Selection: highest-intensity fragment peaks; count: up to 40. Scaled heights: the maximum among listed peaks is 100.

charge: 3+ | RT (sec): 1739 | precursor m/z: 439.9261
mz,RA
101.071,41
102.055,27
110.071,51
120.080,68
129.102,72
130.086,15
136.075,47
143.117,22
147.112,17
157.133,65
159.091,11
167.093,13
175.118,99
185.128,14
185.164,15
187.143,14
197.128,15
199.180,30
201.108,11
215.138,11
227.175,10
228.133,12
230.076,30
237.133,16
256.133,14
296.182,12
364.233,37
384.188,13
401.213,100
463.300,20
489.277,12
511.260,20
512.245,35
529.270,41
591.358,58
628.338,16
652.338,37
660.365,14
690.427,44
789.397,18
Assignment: LIHVQVVQPER, probability 99%
Modifications: none
Calculated mass: 1316.7565 Da
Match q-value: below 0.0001
Species: Phaeodactylum tricornutum
Precursor neutral mass: 1316.756 Da
Order not shown by the fragments: P9-E10
Peak labels: 175.12 y1+; 401.21 y3+; 201.11 y3++; 529.27 y4+; 628.34 y5+; 227.18 b2+; 364.23 b3+; 463.30 b4+; 591.36 b5+; 296.18 b5++; 690.43 b6+; 384.19 y3-NH3+; 511.26 y4-H2O+; 512.25 y4-NH3+; 256.13 y4-H2O++; 199.18 a2+; 228.13 VQ internal; 237.13 HV internal; 101.07 immonium Q; 102.06 immonium E; 110.07 immonium H

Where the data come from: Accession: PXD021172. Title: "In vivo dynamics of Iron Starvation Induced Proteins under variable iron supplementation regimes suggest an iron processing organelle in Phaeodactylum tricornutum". Derived from Phaeodactylum tricornutum. Recorded for this sample: material: cells. The digest was prepared with trypsin. Data acquired on Q Exactive Plus.